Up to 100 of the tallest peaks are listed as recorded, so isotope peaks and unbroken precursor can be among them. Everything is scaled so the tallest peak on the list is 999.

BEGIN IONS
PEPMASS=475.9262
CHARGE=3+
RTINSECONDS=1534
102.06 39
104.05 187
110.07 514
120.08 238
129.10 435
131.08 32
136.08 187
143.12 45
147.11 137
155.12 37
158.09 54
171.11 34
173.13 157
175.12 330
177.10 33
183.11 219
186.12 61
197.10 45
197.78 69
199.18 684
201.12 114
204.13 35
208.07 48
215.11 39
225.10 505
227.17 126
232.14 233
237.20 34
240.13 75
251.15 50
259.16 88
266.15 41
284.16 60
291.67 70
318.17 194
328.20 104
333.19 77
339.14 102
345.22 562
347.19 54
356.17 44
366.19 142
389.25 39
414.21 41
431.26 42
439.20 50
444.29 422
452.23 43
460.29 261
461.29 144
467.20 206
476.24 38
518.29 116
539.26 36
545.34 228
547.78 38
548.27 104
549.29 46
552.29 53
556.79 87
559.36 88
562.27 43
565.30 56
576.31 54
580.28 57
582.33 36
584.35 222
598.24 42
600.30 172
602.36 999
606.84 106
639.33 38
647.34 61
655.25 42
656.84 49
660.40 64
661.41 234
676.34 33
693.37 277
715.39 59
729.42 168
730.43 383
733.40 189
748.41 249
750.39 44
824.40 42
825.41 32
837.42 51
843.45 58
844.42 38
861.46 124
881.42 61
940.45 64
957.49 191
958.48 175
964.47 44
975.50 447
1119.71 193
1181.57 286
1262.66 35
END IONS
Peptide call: LISHNQMGTVIGR (very high, 99%)
Chemical formula: C60H104N20O18S | Mass error: +0.7 ppm | Share of listed intensity explained: 62% | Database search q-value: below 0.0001 | Protein match: K Homology domain-containing protein (SMACR_00067, A0A8S8ZHL5) | Position in protein: 141-153 | Protein's organism: Sordaria macrospora | Neutral mass: 1424.757 Da | Cleavage: one end was not made by the enzyme
Interpreted peaks:
  175.12 y1
  232.14 y2
  345.22 y3
  444.29 y4
  545.34 y5
  602.36 y6
  733.40 y7
  861.46 y8
  975.50 y9
  556.79 y10++
  600.30 y11++
  656.84 y12++
  227.17 b2
  565.30 b5
  693.37 b6
  347.19 b6++
  881.42 b8
  158.09 y1-NH3
  215.11 y2-NH3
  328.20 y3-NH3
  584.35 y6-H2O
  715.39 y7-H2O
  843.45 y8-H2O
  957.49 y9-H2O
  958.48 y9-NH3
  547.78 y10-H2O++
  548.27 y10-NH3++
  1181.57 y11-H2O
  676.34 b6-NH3
  964.47 b9-H2O
  199.18 a2
  143.12 internal IG-CO
  171.11 internal IG
  173.13 internal IS-CO
  183.11 internal IS-H2O
  197.10 internal SH-CO
  201.12 internal IS
  225.10 internal SH
  339.14 internal SHN
  467.20 internal SHNQ
  104.05 Imm-M
  110.07 Imm-H

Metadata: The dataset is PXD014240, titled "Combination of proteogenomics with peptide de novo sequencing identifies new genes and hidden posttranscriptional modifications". Sample species: Sordaria macrospora. Recorded for this sample: strain: R19027 (wild type); genotype: wild type; genome: PRJNA391581; material: mycelium; time: 7 days; medium: BMM liquid medium; method: trypsin digestion, pH 8. The protease used was trypsin.